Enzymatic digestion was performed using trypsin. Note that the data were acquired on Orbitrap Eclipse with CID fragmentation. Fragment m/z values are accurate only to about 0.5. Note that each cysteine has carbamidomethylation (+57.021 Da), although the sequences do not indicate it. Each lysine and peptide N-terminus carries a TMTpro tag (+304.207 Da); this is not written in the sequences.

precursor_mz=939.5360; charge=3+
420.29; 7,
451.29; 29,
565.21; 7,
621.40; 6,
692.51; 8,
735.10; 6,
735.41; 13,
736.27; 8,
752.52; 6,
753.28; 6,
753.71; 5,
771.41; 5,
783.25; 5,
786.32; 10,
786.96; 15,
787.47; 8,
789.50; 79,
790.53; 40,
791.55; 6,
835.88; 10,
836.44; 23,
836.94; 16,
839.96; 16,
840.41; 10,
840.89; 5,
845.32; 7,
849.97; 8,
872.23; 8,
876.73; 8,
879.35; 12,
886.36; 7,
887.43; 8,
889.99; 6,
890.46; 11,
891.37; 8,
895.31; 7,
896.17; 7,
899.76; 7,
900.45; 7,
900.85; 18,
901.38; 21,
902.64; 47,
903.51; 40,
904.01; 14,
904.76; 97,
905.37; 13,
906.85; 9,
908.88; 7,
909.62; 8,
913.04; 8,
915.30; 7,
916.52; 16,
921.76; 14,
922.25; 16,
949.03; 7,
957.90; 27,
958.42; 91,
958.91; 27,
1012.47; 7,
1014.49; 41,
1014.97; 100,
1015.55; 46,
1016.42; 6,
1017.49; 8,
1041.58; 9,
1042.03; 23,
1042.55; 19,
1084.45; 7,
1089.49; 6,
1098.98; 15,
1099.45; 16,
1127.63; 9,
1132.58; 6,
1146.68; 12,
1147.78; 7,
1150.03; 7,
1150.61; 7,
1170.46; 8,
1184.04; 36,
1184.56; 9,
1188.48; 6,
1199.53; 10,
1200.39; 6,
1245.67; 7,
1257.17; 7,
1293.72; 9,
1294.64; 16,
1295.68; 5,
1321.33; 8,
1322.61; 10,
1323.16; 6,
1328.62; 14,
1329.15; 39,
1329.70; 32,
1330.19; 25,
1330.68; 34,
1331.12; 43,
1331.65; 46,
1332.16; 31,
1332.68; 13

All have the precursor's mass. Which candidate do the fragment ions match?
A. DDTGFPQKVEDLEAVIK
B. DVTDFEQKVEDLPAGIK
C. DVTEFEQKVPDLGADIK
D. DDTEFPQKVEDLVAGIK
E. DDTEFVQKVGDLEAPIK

Option B. Matched ions (b and y): 7 for A, 22 for B, 10 for C, 11 for D and 12 for E.

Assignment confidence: confident
Fragment annotation: 451.29 (y1); 621.40 (y3); 692.51 (y4); 789.50 (y5); 902.64 (y6); 1017.49 (y7); 1146.68 (y8); 1245.67 (y9); 839.96 (y10^2); 904.01 (y11^2); 1042.03 (y13^2); 1099.45 (y14^2); 1199.53 (y16^2); 420.29 (b1); 735.41 (b4); 786.32 (b8^2); 836.44 (b9^2); 900.85 (b10^2); 958.42 (b11^2); 1014.97 (b12^2); 1184.04 (b16^2); 790.53 (y5+i); 1147.78 (y8+i)